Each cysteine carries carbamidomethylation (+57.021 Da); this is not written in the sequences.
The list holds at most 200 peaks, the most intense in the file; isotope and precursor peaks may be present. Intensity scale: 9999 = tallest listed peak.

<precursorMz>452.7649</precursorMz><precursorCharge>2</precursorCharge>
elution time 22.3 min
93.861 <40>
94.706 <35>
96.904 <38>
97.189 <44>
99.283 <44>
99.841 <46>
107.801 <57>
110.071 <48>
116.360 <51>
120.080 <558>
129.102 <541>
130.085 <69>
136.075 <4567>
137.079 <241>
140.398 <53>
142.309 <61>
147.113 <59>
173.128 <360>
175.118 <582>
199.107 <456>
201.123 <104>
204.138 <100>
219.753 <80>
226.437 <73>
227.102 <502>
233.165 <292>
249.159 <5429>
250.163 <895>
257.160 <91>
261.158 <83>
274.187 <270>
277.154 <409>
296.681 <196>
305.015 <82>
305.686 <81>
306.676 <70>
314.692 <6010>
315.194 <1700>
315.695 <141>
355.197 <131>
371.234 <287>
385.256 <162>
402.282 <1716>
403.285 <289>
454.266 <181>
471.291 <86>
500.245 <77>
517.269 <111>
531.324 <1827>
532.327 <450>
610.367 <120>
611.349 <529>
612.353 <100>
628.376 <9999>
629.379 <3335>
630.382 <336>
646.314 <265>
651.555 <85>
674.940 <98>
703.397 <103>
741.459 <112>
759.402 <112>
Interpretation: YLPEKVR [0.99]
Modifications: none
Monoisotopic mass: 903.5178 Da
Precursor mass error: -2.8 ppm
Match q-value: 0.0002
Organism: Flavobacterium johnsoniae
Observed mass: 903.515 Da
Order taken from the database: none
Peaks accounted for:
immonium Y	136.08
immonium Y isotope	137.08
y1	175.12
internal PE-CO	199.11
internal PE	227.10
a2	249.16
a2 isotope	250.16
y2-NH3	257.16
y2	274.19
b2	277.15
y5-H2O²⁺	305.69
y5²⁺	314.69
y5²⁺ isotope	315.19
y5²⁺ 2nd isotope	315.70
internal PEK	355.20
y6²⁺	371.23
y3-NH3	385.26
y3	402.28
y3 isotope	403.29
internal PEKV	454.27
y4	531.32
y4 isotope	532.33
y5-H2O	610.37
y5-NH3	611.35
y5-NH3 isotope	612.35
y5	628.38
y5 isotope	629.38
y5 2nd isotope	630.38
y6	741.46

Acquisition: The origin of the sample is Flavobacterium johnsoniae UW101. The sample: strain: UW101; extract: SDS-PAGE gel bands, trypsin digest. The proteins had been digested by trypsin. The experiment used Orbitrap Fusion Lumos as its mass spectrometer.